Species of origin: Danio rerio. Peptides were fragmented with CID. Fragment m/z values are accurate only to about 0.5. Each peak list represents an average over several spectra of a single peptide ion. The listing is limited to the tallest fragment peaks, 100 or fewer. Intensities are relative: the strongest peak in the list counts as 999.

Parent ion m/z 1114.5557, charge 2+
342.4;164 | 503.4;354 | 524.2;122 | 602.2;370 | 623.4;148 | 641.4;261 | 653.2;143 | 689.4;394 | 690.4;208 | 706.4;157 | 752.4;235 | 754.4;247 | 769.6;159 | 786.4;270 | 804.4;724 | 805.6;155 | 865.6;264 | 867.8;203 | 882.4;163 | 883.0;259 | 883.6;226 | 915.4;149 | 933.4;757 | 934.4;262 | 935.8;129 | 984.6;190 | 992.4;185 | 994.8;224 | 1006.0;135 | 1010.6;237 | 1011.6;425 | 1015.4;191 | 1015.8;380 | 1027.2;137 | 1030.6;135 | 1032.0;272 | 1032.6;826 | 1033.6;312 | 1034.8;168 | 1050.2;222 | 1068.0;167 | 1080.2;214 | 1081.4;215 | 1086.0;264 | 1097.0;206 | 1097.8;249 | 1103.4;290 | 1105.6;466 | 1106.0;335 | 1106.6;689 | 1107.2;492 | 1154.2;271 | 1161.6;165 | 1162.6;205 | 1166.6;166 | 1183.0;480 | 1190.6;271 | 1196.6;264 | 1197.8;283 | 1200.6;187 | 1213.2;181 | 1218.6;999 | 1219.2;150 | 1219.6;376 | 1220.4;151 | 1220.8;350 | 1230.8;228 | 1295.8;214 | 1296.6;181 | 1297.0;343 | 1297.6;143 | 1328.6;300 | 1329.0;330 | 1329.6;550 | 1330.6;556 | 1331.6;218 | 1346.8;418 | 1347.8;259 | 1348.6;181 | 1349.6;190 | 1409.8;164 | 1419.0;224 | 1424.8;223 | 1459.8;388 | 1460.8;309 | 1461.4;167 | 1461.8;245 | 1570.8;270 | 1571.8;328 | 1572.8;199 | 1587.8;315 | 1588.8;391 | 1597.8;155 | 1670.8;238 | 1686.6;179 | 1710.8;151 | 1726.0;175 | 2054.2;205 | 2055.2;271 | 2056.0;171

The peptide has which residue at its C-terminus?
Residue: arginine (R).

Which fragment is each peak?
  503.4 y4+
  602.2 y5+
  689.4 y6+
  804.4 y7+
  933.4 y8+
  1032.6 y9+
  1161.6 y10+
  1218.6 y11+
  1346.8 y12+
  1459.8 y13+
  1587.8 y14+
  641.4 b6+
  769.6 b7+
  882.4 b8+
  1010.6 b9+
  1196.6 b11+
  1295.8 b12+
  1424.8 b13+
  1726.0 b16+
  2054.2 b19+
  786.4 y7-H2O+
  915.4 y8-H2O+
  1200.6 y11-H2O+
  1570.8 y14-NH3+
  524.2 b5-H2O+
  623.4 b6-H2O+
  752.4 b7-NH3+
  865.6 b8-NH3+
  1105.6 precursor-H2O++
  690.4 y6+ iso1
  805.6 y7+ iso1
  934.4 y8+ iso1
  1033.6 y9+ iso1
  1347.8 y12+ iso1
  1460.8 y13+ iso1
  1571.8 y14-NH3+ iso1
  2055.2 b19+ iso1

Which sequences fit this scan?
LEADLVQIQGEVEDSVQEAR - confident, 99%

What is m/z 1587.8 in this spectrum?
At m/z 1587.8 the ion is y14+, which denotes the last 14 residues (QIQGEVEDSVQEAR), charge 1+.

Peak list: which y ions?
y4, y5, y6, y7, y8, y9, y10, y11, y12, y13 and y14.

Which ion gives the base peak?
The signal at m/z 1218.6 is annotated y11+: the last 11 residues (GEVEDSVQEAR), charge 1+.

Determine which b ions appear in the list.
b6, b7, b8, b9, b11, b12, b13, b16 and b19.